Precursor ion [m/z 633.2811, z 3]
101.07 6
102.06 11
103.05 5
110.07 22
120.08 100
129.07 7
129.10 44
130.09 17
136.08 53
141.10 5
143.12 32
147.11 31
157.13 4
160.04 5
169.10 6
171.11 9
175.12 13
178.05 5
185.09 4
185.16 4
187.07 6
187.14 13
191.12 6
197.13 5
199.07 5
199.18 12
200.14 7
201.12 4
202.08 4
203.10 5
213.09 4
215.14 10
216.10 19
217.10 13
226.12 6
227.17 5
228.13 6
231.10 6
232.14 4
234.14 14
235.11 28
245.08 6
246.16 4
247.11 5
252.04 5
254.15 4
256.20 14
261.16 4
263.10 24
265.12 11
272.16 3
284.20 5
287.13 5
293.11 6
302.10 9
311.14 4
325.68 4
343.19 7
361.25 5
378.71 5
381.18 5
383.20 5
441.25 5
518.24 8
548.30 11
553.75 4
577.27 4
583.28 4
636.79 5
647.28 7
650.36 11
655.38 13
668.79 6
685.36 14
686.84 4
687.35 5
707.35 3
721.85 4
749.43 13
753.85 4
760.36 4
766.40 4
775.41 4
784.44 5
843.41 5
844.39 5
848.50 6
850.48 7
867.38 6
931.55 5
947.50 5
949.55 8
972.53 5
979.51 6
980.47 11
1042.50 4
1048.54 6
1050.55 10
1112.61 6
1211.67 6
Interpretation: FDEGLTEAQM[Oxidation]IEHM[Oxidation]SK
Certainty: firm, 99%
PTMs: oxidation on M10 and oxidation on M14
Calculated monoisotopic mass: 1896.8234 Da
Mass error: -1.0 ppm
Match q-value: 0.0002
Assigned peaks: [(101.07, "Imm-Q"), (102.06, "Imm-E"), (110.07, "Imm-H"), (120.08, "Imm-F"), (129.10, "y1-H2O+"), (130.09, "y1-NH3+"), (147.11, "y1+"), (234.14, "y2+"), (235.11, "a2+"), (254.15, "internal GLT-H2O"), (263.10, "b2+"), (272.16, "internal GLT"), (302.10, "internal DEG"), (381.18, "y3+"), (518.24, "y4+"), (553.75, "y9++"), (583.28, "y5-CH4SO+"), (647.28, "y5+"), (668.79, "y11++"), (721.85, "y13-CH4SO++"), (753.85, "y13++"), (760.36, "y6+"), (1042.50, "y9-CH4SO+")]

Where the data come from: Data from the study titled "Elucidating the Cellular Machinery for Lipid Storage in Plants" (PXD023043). This one is from Nicotiana benthamiana. Conditions of this sample: material: leaf GFP affinity capture eluate; extract: GFP-Trap pull-down, in-gel trypsin digest. The proteins underwent trypsin digestion. Acquisition was done on Q Exactive.